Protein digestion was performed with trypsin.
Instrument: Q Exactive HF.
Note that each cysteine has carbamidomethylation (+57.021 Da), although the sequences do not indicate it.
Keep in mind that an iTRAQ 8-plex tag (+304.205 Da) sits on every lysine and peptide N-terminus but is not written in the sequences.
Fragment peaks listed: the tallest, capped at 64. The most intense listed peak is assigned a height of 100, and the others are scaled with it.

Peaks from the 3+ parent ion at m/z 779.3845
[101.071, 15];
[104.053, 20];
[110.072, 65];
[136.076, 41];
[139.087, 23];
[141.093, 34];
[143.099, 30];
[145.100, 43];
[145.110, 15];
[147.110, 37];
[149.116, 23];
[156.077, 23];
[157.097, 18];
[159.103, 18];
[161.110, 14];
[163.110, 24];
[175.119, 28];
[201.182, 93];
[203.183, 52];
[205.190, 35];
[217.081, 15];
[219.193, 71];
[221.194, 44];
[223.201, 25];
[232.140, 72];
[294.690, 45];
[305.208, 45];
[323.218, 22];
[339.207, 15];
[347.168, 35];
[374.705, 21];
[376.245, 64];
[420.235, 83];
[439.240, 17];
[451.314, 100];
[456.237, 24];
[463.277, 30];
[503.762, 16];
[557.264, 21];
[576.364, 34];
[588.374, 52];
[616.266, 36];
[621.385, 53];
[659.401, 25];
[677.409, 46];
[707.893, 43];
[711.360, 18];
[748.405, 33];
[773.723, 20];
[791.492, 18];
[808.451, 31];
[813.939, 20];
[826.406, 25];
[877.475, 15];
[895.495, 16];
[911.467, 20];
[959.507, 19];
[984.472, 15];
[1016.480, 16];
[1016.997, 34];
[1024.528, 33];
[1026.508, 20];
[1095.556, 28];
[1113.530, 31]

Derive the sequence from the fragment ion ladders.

For precursor m/z 779.3845 and charge 3+: neutral mass 2335.132 Da.

In the y series, reading runs from the C-terminus and begins at water plus a proton (19.018):
y1 451.314: +432.296 = K(+304.21)
y2 588.374: +137.060 = H
y3 748.405: +160.031 = C(+57.02)
y4 911.467: +163.062 = Y
y5 1026.508: +115.041 = D
y6 1113.530: +87.022 = S
Step from the last y ion to MH+: 1222.61 = unidentified residues

In the b series, reading runs from the N-terminus and begins at a proton (1.007):
b1 376.245: +375.238 = A with the terminal +304.21
b2 463.277: +87.032 = S
b3 576.364: +113.087 = L/I
b4 677.409: +101.045 = T
b5 808.451: +131.042 = M
b6 895.495: +87.044 = S
b7 1024.528: +129.033 = E
b8 1095.556: +71.028 = A

The complement of y 1113.530 lies 128.06 from b 1095.556: Q

Match = ASLTMSEAQSDYCHK, mass (calc.) = 2335.140 Da. The steps do not tell L from I, so the letters chosen there are not shown by the ladders.

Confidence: confident
Marked peaks:
101.071 imm(Q)
104.053 imm(M)
110.072 imm(H)
136.076 imm(Y)
294.690 y2^2+
305.208 tag ion
374.705 y3^2+
376.245 b1
451.314 y1
456.237 y4^2+
463.277 b2
557.264 y6^2+
576.364 b3
588.374 y2
659.401 b4-18
677.409 b4
748.405 y3
808.451 b5
877.475 b6-18
895.495 b6
911.467 y4
1024.528 b7
1026.508 y5
1095.556 b8
1113.530 y6